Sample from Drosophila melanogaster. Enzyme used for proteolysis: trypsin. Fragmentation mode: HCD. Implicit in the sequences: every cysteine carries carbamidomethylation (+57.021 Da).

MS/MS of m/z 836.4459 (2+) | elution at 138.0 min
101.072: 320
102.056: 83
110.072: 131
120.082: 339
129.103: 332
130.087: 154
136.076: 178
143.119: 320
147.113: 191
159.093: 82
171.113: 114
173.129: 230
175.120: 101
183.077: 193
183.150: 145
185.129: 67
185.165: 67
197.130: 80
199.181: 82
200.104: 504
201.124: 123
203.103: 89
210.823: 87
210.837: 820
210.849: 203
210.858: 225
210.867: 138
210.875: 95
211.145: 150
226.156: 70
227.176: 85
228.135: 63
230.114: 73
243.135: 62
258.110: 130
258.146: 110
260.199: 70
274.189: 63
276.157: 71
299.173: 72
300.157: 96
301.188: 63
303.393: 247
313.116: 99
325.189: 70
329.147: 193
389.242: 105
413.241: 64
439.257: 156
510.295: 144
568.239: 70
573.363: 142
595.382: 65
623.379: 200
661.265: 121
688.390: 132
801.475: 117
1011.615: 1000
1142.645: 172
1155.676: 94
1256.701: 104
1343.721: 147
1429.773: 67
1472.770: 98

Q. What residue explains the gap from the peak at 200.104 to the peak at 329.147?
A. Spacing 129.043 -> glutamate (E), residue mass 129.043.

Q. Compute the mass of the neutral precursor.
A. 1670.877 Da, found by subtracting 1.00728 from the m/z and multiplying the difference by 2.

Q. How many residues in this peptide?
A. The peptide is 15 residues long.

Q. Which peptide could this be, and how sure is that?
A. AQESNMPLLDAILEK [90%]

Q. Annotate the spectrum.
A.
| m/z | ion |
|---|---|
| 101.072 | imm. Q |
| 102.056 | imm. E |
| 129.103 | y1-H2O |
| 130.087 | y1-NH3 |
| 147.113 | y1 |
| 183.077 | b2-NH3 |
| 200.104 | b2 |
| 258.146 | y2-H2O |
| 276.157 | y2 |
| 300.157 | internal LDA |
| 329.147 | b3 |
| 389.242 | y3 |
| 413.241 | internal LLDA |
| 439.257 | internal PLLD |
| 510.295 | internal PLLDA |
| 573.363 | y5 |
| 623.379 | internal PLLDAI |
| 661.265 | b6 |
| 688.390 | y6 |
| 801.475 | y7 |
| 1011.615 | y9 |
| 1142.645 | y10 |
| 1256.701 | y11 |
| 1343.721 | y12 |
| 1472.770 | y13 |